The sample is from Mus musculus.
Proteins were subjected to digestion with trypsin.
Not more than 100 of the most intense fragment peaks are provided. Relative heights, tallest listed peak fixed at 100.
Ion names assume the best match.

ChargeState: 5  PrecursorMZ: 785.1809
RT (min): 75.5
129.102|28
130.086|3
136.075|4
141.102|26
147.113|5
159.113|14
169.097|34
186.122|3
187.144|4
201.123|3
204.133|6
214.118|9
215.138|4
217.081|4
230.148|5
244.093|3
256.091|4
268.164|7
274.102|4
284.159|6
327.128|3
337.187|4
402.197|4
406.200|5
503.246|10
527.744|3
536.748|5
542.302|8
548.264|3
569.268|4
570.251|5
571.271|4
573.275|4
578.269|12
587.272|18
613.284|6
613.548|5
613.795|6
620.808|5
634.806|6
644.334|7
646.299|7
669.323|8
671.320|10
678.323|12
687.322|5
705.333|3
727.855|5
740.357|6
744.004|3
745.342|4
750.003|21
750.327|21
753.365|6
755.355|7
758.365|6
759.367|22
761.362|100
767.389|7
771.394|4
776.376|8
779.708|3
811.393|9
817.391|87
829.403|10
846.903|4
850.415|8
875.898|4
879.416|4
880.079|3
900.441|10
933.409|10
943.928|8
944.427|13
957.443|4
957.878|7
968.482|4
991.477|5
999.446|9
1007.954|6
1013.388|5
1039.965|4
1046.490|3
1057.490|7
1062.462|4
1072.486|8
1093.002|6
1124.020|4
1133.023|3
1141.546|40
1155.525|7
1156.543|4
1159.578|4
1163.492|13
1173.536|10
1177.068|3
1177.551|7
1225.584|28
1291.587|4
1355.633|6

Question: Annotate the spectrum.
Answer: y1 147.113; y2 204.133; y5 548.264; y7 759.367; y8 933.409; y9 1062.462; y10 1163.492; y11 1291.587; y11^2 646.299; y13^2 753.365; y16^2 943.928; y17^2 1007.954; y18^2 1057.490; y18^3 705.333; y19^2 1093.002; y20^2 1141.546; y20^3 761.362; y21^2 1177.068; y22^2 1225.584; y22^3 817.391; y23^3 850.415; y24^3 879.416; b2 230.148; b4 402.197; b5 503.246; b8 758.365; b9 829.403; b10 900.441; b12 1072.486; b12^2 536.748; b13 1173.536; b13^2 587.272; b15^2 687.322; y1-H2O 129.102; y1-NH3 130.086; y2-H2O 186.122; y17-NH3^2 999.446; y20-NH3^2 1133.023; b8-H2O 740.357; b9-H2O 811.393; b9-H2O^2 406.200; b12-H2O^2 527.744; b13-H2O 1155.525; b13-H2O^2 578.269; b14-H2O^2 634.806; b15-H2O 1355.633; b15-H2O^2 678.323; b16-H2O^2 727.855; b17-H2O^2 776.376; internal PA-CO 141.102; internal PA 169.097; internal TL-CO 187.144; internal LS 201.123; internal TL 215.138; internal DT 217.081; internal NE 244.093; internal GDT-H2O 256.091; internal VPA 268.164; internal GDT 274.102; internal SVP 284.159; internal PAPA 337.187; y16^2+i 944.427

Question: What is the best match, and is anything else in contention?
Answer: TKGDTPASAAGDTLSVPAPAVQHEDTIKTEC(+71.04)PNTNEGK
Confidence in the match: 90%
Competing matches: -

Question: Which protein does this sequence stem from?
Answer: Isoform 2 of MICOS complex subunit Mic60 (Immt, Q8CAQ8-2), residues 131 to 168; the same sequence is also encoded elsewhere (other genes: 5).

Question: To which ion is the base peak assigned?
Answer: m/z 761.362 is y20^3: the last 20 residues (PAVQHEDTIKTECPNTNEGK), charge 3+.

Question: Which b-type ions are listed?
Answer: b2, b4, b5, b8, b9, b10, b12, b13 and b15.